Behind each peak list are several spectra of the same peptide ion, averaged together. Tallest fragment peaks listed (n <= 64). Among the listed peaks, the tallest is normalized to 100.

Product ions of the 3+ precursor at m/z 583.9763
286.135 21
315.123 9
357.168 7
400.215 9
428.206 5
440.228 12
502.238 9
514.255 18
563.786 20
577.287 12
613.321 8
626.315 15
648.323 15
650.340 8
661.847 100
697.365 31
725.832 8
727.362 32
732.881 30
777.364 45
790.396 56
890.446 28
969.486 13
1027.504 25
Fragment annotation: y4 at 440.228, y5 +H at 577.287, y6 +A at 648.323, y7 +E at 777.364, y8 +L at 890.446, y9 +H at 1027.504, y9^2 at 514.255, y10^2 +V at 563.786, y11^2 +V at 613.321, y12^2 +P at 661.847, y13^2 +A at 697.365, y14^2 +A at 732.881, y15^2 +D at 790.396, b3 +GLD at 286.135, b4 +A at 357.168, b5 +A at 428.206, a5 at 400.215
Proposed sequence: GLDAAPVVHLEAHHAGR, probability 99%
Calculated mass: 1748.9070 Da
Share of listed intensity explained: 82%
Order not fixed by the main ion series: G1-L2, H14-R17

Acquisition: Species of origin: Zea mays. Fragmentation method: CID.